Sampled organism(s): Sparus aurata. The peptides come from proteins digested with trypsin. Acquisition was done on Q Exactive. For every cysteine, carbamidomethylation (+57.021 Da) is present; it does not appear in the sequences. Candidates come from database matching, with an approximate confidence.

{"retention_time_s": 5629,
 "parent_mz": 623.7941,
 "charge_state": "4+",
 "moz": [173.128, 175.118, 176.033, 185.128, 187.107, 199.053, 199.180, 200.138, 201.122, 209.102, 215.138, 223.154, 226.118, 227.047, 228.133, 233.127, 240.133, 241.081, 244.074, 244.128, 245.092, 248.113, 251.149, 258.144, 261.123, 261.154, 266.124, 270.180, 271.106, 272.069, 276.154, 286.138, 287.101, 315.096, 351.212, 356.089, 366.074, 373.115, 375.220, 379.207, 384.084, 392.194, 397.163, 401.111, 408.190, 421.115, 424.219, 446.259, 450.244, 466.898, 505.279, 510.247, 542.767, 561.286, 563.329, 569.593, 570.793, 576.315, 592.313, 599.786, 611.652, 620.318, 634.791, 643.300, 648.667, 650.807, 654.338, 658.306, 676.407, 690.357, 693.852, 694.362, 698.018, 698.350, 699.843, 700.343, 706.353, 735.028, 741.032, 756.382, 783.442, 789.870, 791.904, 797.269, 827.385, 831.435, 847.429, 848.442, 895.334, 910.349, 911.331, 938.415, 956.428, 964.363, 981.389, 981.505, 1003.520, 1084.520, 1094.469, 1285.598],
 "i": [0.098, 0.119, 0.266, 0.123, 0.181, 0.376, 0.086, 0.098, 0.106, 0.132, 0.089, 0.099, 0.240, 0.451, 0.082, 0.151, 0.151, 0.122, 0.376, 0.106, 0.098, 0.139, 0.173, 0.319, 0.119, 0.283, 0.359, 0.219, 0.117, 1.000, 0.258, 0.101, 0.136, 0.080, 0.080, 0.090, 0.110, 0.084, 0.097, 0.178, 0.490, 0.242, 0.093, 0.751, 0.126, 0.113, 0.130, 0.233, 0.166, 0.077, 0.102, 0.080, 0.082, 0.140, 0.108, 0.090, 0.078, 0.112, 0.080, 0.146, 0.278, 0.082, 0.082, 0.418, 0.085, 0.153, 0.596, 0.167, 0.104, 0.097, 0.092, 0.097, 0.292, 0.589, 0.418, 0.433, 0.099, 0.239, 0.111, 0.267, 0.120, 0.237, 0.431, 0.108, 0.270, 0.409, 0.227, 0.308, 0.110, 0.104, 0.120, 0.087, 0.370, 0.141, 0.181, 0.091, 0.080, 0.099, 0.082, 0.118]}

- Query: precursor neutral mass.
  A neutral mass of 2491.147 Da follows from (m/z − 1.00728) × 4.

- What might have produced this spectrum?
  CQ[Ammonia-loss]EMGAHLAILSNKEEHDAVEK, probability 90%

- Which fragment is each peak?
  173.128 internal LS-CO | 185.128 internal LA | 201.122 internal LS | 209.102 internal AH | 223.154 internal HL-CO | 241.081 internal Q[Ammonia-loss]E | 244.074 a2 | 251.149 internal HL | 258.144 y2-H2O | 266.124 internal GAH | 272.069 b2 | 276.154 y2 | 286.138 internal DAV | 373.115 a3 | 375.220 y3 | 379.207 internal GAHL | 384.084 b3-NH3 | 397.163 internal MGAH | 401.111 b3 | 446.259 y4 | 466.898 y12+++ | 542.767 y9++ | 561.286 y5 | 599.786 y10++ | 611.652 y16+++ | 634.791 y11-NH3++ | 643.300 y11++ | 654.338 y18+++ | 698.018 y19+++ | 698.350 y6 | 699.843 y12++ | 700.343 y12++ iso1 | 741.032 y20+++ | 756.382 y13++ | 791.904 y14++ | 797.269 b7 | 827.385 y7 | 848.442 y15++ | 910.349 b8 | 938.415 y8-H2O | 956.428 y8 | 964.363 b9-NH3 | 981.389 b9 | 1084.520 y9 | 1094.469 b10 | 1285.598 y11